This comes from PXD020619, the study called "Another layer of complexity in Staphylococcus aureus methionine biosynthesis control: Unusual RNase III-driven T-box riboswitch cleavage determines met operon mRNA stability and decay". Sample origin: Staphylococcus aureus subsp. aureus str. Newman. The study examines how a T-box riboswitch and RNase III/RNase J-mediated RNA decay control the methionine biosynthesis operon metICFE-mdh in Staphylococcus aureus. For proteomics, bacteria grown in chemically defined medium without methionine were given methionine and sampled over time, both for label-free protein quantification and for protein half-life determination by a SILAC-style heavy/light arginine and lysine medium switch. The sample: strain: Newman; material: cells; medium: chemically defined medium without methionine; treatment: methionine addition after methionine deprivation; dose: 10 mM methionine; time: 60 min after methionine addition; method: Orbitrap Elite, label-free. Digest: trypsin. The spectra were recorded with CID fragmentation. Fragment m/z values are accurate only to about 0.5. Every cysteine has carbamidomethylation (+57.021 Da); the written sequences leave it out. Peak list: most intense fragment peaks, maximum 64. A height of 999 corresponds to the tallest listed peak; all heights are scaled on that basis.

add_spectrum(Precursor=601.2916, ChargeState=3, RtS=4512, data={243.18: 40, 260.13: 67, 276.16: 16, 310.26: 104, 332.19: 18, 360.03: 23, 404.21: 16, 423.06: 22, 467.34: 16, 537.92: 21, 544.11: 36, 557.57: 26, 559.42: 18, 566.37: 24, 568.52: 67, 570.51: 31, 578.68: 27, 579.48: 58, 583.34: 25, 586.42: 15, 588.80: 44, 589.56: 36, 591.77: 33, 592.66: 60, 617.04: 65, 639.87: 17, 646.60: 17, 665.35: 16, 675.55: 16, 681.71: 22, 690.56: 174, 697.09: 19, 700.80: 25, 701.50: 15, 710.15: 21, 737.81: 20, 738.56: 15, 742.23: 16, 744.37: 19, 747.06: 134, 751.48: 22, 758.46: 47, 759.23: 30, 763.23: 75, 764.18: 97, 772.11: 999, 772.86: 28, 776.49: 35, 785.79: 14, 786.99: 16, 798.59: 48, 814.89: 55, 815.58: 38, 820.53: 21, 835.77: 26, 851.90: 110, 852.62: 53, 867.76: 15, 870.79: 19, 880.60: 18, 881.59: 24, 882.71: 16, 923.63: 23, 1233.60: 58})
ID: VCYFTANGITHIDYK 99%
Mass error: +1.4 ppm
Bonds covered: 7 of 14
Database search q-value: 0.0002
Source protein: Small ribosomal subunit protein bS18 (rpsR, A6QE49)
Marked peaks: 260.13 = b2 | 310.26 = y2 | 423.06 = b3 | 566.37 = y10²⁺ | 617.04 = y11²⁺ | 690.56 = y12²⁺ | 747.06 = b13²⁺ | 758.46 = y6-H2O | 772.11 = y13²⁺ | 776.49 = y6 | 851.90 = y14²⁺